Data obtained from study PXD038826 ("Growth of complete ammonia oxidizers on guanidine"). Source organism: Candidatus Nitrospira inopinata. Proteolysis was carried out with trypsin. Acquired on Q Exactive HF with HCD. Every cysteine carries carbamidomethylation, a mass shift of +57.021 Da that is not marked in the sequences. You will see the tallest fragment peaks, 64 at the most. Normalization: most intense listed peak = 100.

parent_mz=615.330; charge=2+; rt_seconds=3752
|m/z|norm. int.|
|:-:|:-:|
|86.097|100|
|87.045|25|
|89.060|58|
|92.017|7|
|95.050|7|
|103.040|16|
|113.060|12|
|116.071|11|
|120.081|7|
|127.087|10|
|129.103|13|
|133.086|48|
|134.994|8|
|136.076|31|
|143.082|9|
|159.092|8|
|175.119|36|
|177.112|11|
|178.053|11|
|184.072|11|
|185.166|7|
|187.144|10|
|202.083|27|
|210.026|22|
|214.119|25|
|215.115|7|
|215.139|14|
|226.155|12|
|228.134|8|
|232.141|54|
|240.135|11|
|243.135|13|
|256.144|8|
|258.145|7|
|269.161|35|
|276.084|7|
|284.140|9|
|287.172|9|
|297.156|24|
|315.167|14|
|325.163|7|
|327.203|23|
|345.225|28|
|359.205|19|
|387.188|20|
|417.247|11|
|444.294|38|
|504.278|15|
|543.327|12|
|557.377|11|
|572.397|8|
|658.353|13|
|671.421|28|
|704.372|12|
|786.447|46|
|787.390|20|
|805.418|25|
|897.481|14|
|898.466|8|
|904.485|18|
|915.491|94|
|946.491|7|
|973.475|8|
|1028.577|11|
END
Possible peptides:
* [Carbamyl]-GTIEDNIVLGR, 0.85
Modifications: carbamylation on the N-terminus
Explained intensity: 50%
Bond coverage: 9 of 10
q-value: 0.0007
Source protein: Putative ABC-type transport system, ATPase and permease component (NITINOP_0489, A0A0S4KQ57)
Residues: 434-444
Taxon: Candidatus Nitrospira
Precursor neutral mass: 1228.645 Da
Annotated peaks:
m/z 86.097: immonium L/I
m/z 175.119: y1
m/z 184.072: b2-H2O
m/z 187.144: internal-TI-CO
m/z 202.083: b2
m/z 215.115: y2-NH3
m/z 215.139: internal-TI
m/z 228.134: internal-NI
m/z 232.141: y2
m/z 243.135: internal-IE
m/z 287.172: a3
m/z 297.156: b3-H2O
m/z 315.167: b3
m/z 327.203: internal-NIV
m/z 345.225: y3
m/z 444.294: y4
m/z 557.377: y5
m/z 671.421: y6
m/z 786.447: y7
m/z 897.481: y8-H2O
m/z 898.466: y8-NH3
m/z 915.491: y8
m/z 1028.577: y9